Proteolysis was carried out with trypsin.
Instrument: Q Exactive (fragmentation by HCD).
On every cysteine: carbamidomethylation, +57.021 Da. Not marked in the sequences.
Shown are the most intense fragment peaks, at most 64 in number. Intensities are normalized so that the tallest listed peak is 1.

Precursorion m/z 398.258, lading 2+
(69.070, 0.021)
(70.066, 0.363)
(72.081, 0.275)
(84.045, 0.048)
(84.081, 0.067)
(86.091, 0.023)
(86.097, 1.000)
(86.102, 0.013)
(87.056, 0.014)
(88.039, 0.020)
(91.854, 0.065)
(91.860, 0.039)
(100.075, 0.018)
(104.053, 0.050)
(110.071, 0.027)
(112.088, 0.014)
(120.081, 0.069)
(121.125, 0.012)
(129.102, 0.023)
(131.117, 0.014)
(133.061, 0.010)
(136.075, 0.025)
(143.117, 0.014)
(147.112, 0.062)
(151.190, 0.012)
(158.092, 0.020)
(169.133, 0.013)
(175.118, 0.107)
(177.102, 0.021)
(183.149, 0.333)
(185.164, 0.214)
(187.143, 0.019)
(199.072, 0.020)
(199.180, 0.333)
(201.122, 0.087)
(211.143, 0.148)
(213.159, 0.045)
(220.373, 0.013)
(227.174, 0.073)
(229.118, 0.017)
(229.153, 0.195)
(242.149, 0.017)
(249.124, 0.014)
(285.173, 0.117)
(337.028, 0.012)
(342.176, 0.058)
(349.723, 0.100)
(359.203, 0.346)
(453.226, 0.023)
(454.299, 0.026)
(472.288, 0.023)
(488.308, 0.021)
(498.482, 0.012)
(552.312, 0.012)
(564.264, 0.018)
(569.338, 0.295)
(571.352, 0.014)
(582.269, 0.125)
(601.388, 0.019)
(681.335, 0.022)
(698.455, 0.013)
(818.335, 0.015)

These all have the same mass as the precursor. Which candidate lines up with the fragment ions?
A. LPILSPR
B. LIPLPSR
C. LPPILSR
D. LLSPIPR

The answer is B. b and y ions with a match: 4 for A, 6 for B, 2 for C and 4 for D.

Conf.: 0.85
Interpreted peaks: imm L/I = 86.097, imm P = 70.066, y3 = 359.203, internal IP-CO = 183.149, a2 = 199.180, y5 = 569.338, internal IP = 211.143, y5^2 = 285.173, y1 = 175.118, b2 = 227.174, y3-NH3 = 342.176, y4 = 472.288, y1-NH3 = 158.092, imm R-NH3 = 112.088, y5-NH3 = 552.312